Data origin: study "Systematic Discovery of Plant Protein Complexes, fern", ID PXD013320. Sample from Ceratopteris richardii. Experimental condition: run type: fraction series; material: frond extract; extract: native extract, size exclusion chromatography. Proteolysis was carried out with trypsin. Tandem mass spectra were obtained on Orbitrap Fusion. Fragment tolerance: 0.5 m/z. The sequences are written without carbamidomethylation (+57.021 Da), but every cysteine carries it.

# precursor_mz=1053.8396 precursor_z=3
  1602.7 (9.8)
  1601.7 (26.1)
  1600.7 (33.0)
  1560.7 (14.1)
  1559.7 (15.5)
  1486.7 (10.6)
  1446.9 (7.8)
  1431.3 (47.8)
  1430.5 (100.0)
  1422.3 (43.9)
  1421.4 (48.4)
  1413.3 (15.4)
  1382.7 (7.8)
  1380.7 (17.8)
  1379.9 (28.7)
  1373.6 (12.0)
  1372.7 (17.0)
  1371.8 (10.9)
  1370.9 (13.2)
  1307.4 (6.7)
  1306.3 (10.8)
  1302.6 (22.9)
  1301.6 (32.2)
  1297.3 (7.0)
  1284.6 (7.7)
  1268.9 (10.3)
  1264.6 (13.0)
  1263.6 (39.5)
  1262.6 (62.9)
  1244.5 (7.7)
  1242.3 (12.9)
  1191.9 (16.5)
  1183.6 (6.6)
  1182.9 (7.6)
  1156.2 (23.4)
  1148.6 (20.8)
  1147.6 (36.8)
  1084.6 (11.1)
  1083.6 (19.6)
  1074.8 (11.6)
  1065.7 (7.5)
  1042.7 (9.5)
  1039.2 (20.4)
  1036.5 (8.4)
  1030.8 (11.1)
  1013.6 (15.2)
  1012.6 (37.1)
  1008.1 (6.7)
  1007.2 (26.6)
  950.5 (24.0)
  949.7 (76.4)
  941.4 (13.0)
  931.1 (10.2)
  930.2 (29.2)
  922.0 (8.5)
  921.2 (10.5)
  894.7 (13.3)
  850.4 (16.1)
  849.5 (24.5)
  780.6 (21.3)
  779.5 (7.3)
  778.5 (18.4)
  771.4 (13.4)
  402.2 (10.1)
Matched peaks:
m/z 402.2: y4
m/z 778.5: y7 +TQF
m/z 849.5: y8 +A
m/z 1012.6: y9 +Y
m/z 1083.6: y10 +A
m/z 1301.6: y11 +W[+31.9898]
m/z 1372.7: y12 +A
m/z 1486.7: y13 +N
m/z 1600.7: y14 +N
m/z 949.7: y17(2+) +PTV
m/z 1007.2: y18(2+) +D
m/z 1042.7: y19(2+) +A
m/z 1268.9: y23(2+)
m/z 1446.9: y26(2+) +ENL
m/z 1147.6: b11
m/z 1262.6: b12 +D
m/z 1559.7: b15 +PTV
m/z 780.6: b15(2+)
m/z 894.7: b17(2+) +NN
m/z 930.2: b18(2+) +A
m/z 1039.2: b19(2+) +W[+31.9898]
m/z 1074.8: b20(2+) +A
m/z 1156.2: b21(2+) +Y
m/z 1191.9: b22(2+) +A
m/z 1242.3: b23(2+) +T
m/z 1306.3: b24(2+) +Q
m/z 1379.9: b25(2+) +F
m/z 1430.5: b26(2+) +T
m/z 1284.6: y11-17
m/z 1244.5: b12-18
m/z 771.4: b15-18(2+)
m/z 1297.3: b24-18(2+)
m/z 1421.4: b26-18(2+)
m/z 779.5: y7 M+1
m/z 1013.6: y9 M+1
m/z 1084.6: y10 M+1
m/z 1148.6: b11 M+1
m/z 1263.6: b12 M+1
m/z 1302.6: y11 M+1
m/z 1373.6: y12 M+1
m/z 1560.7: b15 M+1
m/z 1601.7: y14 M+1
Sequence: GPIENLSDHLADPTVNNAW[+31.9898]AYATQFTPGK, high, 90%
Monoisotopic mass: 3158.4945 Da
Precursor mass error: +0.8 ppm
Explained intensity: 76%
Precursor neutral mass: 3158.497 Da
Residues the ladder does not order: G1-I3, E4-L6, S7-L10, P13-V15, P27-K29